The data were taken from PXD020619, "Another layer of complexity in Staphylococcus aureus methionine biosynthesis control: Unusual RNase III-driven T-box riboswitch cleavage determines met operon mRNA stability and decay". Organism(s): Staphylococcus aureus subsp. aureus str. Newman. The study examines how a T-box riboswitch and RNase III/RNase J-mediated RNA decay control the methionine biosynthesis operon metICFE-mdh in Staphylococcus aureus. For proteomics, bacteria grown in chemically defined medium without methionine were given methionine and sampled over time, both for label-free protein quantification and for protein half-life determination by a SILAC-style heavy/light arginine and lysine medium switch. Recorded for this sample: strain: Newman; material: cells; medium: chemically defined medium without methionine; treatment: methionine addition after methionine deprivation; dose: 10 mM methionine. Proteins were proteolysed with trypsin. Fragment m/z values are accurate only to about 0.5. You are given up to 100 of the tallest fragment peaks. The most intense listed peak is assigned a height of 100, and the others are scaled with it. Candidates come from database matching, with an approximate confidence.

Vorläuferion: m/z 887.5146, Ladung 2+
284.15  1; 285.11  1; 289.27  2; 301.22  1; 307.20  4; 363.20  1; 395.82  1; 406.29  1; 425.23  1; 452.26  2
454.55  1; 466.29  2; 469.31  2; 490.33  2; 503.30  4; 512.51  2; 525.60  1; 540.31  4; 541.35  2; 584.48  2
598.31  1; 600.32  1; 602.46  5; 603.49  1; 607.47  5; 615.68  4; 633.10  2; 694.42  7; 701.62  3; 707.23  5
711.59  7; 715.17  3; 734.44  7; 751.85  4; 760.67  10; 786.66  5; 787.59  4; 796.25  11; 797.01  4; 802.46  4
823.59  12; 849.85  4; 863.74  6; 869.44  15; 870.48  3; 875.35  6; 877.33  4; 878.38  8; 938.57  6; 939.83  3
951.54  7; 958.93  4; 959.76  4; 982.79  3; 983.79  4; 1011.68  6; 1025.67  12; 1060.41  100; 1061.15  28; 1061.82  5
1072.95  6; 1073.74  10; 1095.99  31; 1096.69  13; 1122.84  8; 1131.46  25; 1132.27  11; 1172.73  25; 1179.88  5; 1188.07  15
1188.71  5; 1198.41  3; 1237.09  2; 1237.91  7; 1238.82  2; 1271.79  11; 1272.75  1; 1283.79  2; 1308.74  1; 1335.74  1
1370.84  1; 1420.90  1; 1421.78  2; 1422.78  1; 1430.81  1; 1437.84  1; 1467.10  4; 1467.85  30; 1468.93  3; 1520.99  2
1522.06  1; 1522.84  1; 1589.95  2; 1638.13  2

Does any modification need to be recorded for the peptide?
Yes, this peptide carries a heavy SILAC label on K1 and a heavy SILAC label on R16.

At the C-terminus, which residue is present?
Arginine [R].

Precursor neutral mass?
1773.015 Da, obtained as 2 × (m/z − 1.00728).

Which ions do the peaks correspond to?
289.27 b3-H2O, 307.20 b3, 503.30 b5, 602.46 b6, 603.49 b6 M+1, 607.47 y5, 694.42 y6, 734.44 y13++, 823.59 y7, 938.57 y8, 951.54 b9, 1025.67 y9, 1172.73 y10, 1271.79 y11, 1272.75 y11 M+1, 1467.85 y13, 1468.93 y13 M+1, 1589.95 b15, 1638.13 y15

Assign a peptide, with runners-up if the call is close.
- K[Label:13C(6)15N(2)]GIPVVFSDESPIVIR[Label:13C(6)15N(4)] (near certain)

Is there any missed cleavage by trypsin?
No.